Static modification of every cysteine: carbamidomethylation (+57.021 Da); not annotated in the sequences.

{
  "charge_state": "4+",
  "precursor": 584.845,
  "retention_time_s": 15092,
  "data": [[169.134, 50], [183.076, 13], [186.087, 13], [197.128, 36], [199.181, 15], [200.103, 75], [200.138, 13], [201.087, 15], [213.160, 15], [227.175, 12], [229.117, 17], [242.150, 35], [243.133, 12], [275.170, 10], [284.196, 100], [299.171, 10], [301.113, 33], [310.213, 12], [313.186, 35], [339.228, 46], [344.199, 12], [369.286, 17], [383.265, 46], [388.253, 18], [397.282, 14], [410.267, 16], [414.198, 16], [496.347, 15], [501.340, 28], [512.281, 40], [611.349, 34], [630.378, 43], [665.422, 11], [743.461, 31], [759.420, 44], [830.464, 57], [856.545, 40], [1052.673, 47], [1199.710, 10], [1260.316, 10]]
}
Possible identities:
1) AQIQAVIDANIFPVLIEILQK, 0.99
Modified residues: none
Explained intensity: 54%
Bonds covered: 11 of 20
Observed mass: 2335.351 Da
Assignments:
- b2-NH3, 183.076
- b2, 200.103
- y2, 275.170
- internal AVI, 284.196
- internal QAV, 299.171
- internal DAN, 301.113
- internal PVL, 310.213
- b3, 313.186
- y3, 388.253
- internal IDAN, 414.198
- y4, 501.340
- b5, 512.281
- b6, 611.349
- y5, 630.378
- internal PVLIEI, 665.422
- y6, 743.461
- y7, 856.545
- y9, 1052.673

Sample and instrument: The sample was sourced from Homo sapiens. Recorded for this sample: material: cell line; strain: OVKATE. Peptides were generated by digestion with trypsin. Fragmentation type: HCD.